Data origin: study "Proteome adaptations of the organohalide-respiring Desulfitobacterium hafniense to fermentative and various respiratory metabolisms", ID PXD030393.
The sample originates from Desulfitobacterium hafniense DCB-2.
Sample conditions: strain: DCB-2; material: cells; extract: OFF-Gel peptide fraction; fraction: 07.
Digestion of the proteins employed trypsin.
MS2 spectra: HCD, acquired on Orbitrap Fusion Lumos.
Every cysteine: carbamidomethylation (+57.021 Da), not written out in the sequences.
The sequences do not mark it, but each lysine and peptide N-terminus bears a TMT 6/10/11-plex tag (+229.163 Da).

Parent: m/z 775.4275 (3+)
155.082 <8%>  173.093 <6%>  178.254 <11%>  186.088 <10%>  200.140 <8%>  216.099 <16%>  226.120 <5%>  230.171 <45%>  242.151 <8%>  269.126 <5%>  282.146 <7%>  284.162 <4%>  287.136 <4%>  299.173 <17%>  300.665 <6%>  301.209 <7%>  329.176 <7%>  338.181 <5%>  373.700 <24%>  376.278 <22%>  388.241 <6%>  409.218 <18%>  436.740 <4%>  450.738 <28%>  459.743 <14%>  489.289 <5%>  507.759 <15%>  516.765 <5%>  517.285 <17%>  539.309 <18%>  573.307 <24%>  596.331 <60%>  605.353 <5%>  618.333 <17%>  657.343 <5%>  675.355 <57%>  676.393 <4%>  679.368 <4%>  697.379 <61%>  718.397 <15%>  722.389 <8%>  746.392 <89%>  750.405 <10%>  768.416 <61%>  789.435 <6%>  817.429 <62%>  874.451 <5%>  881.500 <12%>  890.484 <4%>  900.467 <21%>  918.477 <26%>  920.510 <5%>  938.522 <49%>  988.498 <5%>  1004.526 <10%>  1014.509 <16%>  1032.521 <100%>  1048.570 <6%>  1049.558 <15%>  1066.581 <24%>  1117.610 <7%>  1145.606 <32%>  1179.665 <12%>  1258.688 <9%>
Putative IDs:
1. ASETGAATNIIQGLATGM[Dioxidation]K - 0.90
Modified residues: dioxidation on M18
Elemental formula: C92[13C]8H172N24[15N]2O34S
Theoretical neutral mass: 2323.2459 Da
Mass error: +6.3 ppm
Intensity explained: 82%
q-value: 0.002
Protein match: Putative K(+)-stimulated pyrophosphate-energized sodium pump (hppA, B8FXV7)
Residues: 360-378
Measured neutral mass: 2323.261 Da
Peak annotations: y1 = 376.28; y2 = 539.31; y3 = 596.33; y4 = 697.38; y5 = 768.42; y6 = 881.50; y7 = 938.52; y8 = 1066.58; y9 = 1179.67; b1 = 301.21; b2 = 388.24; b3 = 517.29; b4 = 618.33; b5 = 675.36; b6 = 746.39; b7 = 817.43; b8 = 918.48; b9 = 1032.52; b10 = 1145.61; b11 = 1258.69; y4-H2O = 679.37; y5-H2O = 750.41; y7-H2O = 920.51; y8-H2O = 1048.57; y8-NH3 = 1049.56; b5-H2O = 657.34; b8-H2O = 900.47; b9-H2O = 1014.51; a3 = 489.29; a6 = 718.40; a7 = 789.44; a8 = 890.48; a9 = 1004.53; a10 = 1117.61; AT-H2O internal = 155.08; AT internal = 173.09; QG internal = 186.09; TN internal = 216.10; IQ internal = 242.15; ATN-H2O internal = 269.13; ATN internal = 287.14; IQG internal = 299.17; whole tag = 230.17